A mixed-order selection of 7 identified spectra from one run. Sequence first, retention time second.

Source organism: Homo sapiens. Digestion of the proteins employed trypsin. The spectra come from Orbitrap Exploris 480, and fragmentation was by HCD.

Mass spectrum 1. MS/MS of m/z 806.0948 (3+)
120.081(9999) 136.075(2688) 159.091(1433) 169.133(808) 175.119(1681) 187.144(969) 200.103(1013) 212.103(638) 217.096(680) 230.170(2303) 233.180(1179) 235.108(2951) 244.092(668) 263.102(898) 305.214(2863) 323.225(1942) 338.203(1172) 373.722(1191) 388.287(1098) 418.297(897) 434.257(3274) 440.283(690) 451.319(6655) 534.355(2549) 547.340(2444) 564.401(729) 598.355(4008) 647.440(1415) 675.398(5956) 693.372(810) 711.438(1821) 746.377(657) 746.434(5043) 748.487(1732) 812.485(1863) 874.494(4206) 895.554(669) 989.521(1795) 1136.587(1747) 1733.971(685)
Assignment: [TMTpro]-EIQAQN[Deamidated]FFSSFTLM[Oxidation]K[TMTpro]
Match probability: 99%
Peak annotations: 120.081: imm(F); 200.103: int(QA); 217.096: int(FS-H2O); 235.108: int(FS); 244.092: int(QN[Deamidated]); 263.102: int(N[Deamidated]F); 305.214: intact tag; 434.257: b1; 451.319: y1; 534.355: y2-CH4SO; 547.340: b2; 598.355: y2; 647.440: y3-CH4SO; 675.398: b3; 711.438: y3; 746.434: b4; 748.487: y4-CH4SO; 812.485: y4; 874.494: b5; 895.554: y5-CH4SO; 989.521: b6; 1136.587: b7
Eluted at 101.8 min

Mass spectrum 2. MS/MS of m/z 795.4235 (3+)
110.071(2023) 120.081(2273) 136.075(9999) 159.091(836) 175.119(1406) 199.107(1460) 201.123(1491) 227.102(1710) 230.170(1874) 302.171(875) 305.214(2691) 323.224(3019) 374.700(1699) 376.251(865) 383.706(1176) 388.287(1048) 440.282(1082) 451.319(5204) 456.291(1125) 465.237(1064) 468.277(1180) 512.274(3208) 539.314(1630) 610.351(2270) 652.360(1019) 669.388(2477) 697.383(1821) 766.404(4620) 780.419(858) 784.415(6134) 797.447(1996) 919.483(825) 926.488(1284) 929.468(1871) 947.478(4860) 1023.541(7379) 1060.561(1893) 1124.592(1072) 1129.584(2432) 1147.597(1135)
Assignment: [TMTpro]-YAASSYLSLTPEQW[Dioxidation]K[TMTpro]
Match probability: 90%
Peak annotations: 136.075: imm(Y); 159.091: imm(W); 199.107: int(TP); 201.123: int(LS); 227.102: int(PE); 302.171: int(SLT); 305.214: intact tag; 440.282: a1; 451.319: y1; 468.277: b1; 512.274: y5++; 539.314: b2; 610.351: b3; 652.360: y2-NH3; 669.388: y2; 697.383: b4; 766.404: b5-H2O; 780.419: y3-NH3; 784.415: b5; 797.447: y3; 919.483: a6; 926.488: y4; 929.468: b6-H2O; 947.478: b6; 1023.541: y5; 1060.561: b7; 1124.592: y6; 1129.584: b8-H2O; 1147.597: b8
Eluted at 92.4 min

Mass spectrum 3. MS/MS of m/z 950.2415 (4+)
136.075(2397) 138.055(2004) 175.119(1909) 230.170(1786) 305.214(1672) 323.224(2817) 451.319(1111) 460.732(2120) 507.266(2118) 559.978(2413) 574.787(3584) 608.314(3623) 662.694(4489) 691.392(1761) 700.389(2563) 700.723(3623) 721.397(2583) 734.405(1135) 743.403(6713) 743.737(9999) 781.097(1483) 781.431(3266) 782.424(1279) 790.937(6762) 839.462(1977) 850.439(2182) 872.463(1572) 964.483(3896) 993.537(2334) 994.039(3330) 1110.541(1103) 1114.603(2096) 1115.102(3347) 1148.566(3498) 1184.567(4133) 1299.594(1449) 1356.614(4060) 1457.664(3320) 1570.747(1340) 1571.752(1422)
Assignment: [TMTpro]-RPSC[Carbamidomethyl]DIDK[TMTpro]PPPNIELTGN[Deamidated]GYNELTGQFR
Match probability: 99%
Peak annotations: 136.075: imm(Y); 175.119: y1; 305.214: intact tag; 460.732: b5++; 507.266: y4; 559.978: b9+++; 574.787: b7++; 608.314: y5; 662.694: b12+++; 700.389: b13+++; 700.723: b13+++ isotope; 721.397: y6; 743.403: b14+++; 743.737: b14+++ isotope; 781.097: b15+++; 781.431: b15+++ isotope; 782.424: b8-NH3++; 790.937: b8++; 839.462: b9++; 850.439: y7; 964.483: y8; 993.537: b12++; 994.039: b12++ isotope; 1114.603: b14++; 1115.102: b14++ isotope; 1148.566: b7; 1184.567: y10; 1299.594: y11; 1356.614: y12; 1457.664: y13; 1570.747: y14; 1571.752: y14 isotope
Eluted at 81.0 min

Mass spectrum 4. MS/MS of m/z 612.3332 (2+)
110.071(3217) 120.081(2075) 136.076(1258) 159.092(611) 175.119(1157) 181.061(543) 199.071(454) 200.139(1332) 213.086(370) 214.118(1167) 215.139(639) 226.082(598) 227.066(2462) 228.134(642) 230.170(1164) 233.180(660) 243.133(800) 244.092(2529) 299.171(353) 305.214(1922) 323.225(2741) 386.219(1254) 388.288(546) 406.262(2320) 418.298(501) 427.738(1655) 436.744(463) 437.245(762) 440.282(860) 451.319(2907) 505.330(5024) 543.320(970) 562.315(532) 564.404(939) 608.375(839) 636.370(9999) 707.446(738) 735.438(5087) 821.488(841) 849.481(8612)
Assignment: [TMTpro]-TVMVNIEN
Match probability: 90%
Peak annotations: 200.139: int(NI-CO); 214.118: int(VN); 215.139: int(IE-CO); 228.134: int(NI); 243.133: int(IE); 244.092: y2-H2O; 305.214: intact tag; 406.262: b1; 505.330: b2; 608.375: a3; 636.370: b3; 707.446: a4; 735.438: b4; 821.488: a5; 849.481: b5
Eluted at 77.7 min

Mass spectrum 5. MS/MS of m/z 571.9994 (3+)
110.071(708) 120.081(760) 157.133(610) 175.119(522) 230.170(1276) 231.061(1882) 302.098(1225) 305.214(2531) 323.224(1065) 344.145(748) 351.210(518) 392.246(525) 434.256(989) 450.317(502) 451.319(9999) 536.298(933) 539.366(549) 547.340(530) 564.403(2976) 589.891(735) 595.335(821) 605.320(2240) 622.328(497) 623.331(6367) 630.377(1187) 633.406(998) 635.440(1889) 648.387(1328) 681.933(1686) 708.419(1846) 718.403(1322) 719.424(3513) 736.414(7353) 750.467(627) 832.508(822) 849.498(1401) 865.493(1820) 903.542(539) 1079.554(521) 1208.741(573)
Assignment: [TMTpro]-SSGSLLN[Deamidated]N[Deamidated]AIK[TMTpro]
Match probability: 99%
Peak annotations: 231.061: int(N[Deamidated]N[Deamidated]); 302.098: int(N[Deamidated]N[Deamidated]A); 305.214: intact tag; 344.145: int(LN[Deamidated]N[Deamidated]); 392.246: b1; 451.319: y1; 536.298: b3; 564.403: y2; 595.335: a4; 605.320: b4-H2O; 623.331: b4; 635.440: y3; 708.419: a5; 718.403: b5-H2O; 736.414: b5; 750.467: y4; 849.498: b6; 865.493: y5; 1079.554: b8
Eluted at 73.2 min

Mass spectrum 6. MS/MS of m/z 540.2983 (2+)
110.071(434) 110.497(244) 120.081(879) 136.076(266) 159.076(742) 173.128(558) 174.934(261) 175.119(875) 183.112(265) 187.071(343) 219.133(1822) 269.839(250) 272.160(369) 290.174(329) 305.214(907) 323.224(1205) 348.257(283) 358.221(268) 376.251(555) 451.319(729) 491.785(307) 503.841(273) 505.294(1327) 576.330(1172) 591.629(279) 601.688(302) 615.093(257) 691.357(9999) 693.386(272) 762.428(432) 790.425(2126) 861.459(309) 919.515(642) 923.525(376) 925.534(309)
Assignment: [TMTpro]-AEADVASL
Match probability: 99%
Peak annotations: 159.076: int(AS); 187.071: int(AD); 219.133: y2; 272.160: y3-H2O; 290.174: y3; 305.214: intact tag; 348.257: a1; 376.251: b1; 505.294: b2; 576.330: b3; 691.357: b4; 762.428: a5; 790.425: b5; 861.459: b6
Eluted at 72.0 min

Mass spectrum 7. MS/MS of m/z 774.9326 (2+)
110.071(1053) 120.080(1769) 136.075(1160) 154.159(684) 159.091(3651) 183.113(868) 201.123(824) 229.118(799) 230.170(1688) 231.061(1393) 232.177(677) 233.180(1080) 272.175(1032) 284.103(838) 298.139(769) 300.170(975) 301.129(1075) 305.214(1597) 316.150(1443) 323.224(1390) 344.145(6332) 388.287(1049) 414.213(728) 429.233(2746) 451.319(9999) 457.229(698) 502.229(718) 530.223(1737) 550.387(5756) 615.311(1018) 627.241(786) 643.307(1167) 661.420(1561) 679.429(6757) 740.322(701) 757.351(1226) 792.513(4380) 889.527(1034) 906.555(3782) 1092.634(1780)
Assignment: IDDIWNLEVK[TMTpro]
Match probability: 99%
Peak annotations: 159.091: imm(W); 201.123: a2; 229.118: b2; 231.061: int(DD); 272.175: int(IW-CO); 300.170: int(IW); 301.129: int(WN); 305.214: intact tag; 316.150: a3; 344.145: b3; 414.213: int(IWN); 429.233: a4; 451.319: y1; 457.229: b4; 530.223: int(DDIW); 550.387: y2; 615.311: a5; 643.307: b5; 661.420: y3-H2O; 679.429: y3; 740.322: b6-NH3; 757.351: b6; 792.513: y4; 889.527: y5-NH3; 906.555: y5; 1092.634: y6
Eluted at 92.8 min